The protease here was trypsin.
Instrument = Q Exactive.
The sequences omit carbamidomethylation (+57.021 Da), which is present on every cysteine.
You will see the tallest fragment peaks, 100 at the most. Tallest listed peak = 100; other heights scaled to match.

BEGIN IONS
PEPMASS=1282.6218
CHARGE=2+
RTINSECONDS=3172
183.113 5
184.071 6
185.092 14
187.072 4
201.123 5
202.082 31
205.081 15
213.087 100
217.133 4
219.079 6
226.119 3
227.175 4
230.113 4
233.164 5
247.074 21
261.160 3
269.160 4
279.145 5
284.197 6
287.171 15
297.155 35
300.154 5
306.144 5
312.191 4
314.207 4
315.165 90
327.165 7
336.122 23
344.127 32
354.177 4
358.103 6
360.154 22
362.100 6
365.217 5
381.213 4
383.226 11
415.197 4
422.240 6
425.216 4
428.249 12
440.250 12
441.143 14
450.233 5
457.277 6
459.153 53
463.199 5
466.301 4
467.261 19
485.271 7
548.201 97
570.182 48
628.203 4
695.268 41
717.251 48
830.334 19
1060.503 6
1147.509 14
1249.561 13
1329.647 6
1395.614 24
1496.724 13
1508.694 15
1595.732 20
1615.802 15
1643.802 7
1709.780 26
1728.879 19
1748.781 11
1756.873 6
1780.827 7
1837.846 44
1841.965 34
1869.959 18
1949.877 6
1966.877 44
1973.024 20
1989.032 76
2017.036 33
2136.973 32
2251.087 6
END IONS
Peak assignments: no assignments
Interpretation: not identified
Precursor neutral mass: 2563.229 Da